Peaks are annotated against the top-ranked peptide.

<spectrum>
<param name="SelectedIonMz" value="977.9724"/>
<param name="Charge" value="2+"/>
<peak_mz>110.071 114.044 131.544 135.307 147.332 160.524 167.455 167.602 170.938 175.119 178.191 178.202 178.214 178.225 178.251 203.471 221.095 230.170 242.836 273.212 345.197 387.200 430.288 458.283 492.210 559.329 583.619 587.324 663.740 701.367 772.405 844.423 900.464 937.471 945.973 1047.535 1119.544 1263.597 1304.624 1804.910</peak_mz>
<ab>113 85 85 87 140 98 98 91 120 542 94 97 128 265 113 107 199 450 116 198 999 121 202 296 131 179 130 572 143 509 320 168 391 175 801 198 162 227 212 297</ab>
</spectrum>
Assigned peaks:
175.12 y1 +R
345.20 b1 +(+229.16)-D
458.28 b2 +L
587.32 b3 +E
701.37 b4 +N
772.41 b5 +A
900.46 b6 +Q
1047.54 b7 +F
1263.60 b9 +SE
387.20 y3-CH4SO
1119.54 y9-CH4SO
1304.62 y11-CH4SO
430.29 a2
559.33 a3
945.97 prec-CH4SO++
492.21 int. QFSE
230.17 cleaved tag
Likeliest peptide: (+229.16)-DLENAQFSEIQM(+15.99)ER (0.99)
Modified residues: a TMT 6/10/11-plex tag on the N-terminus and oxidation on M12
Chemical formula: C79[13C]4H132N21[15N]O30S
Monoisotopic mass: 1953.9305 Da
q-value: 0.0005
Protein match: Thiol S-methyltransferase TMT1B (TMT1B, Q6UX53)
Protein positions: 211-224
Residues the ladder does not order: S8-E9, I10-E13

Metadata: This sample is of Homo sapiens origin. The sample: material: secretome (cell culture supernatant). Protease used: trypsin. Source instrument: Q Exactive.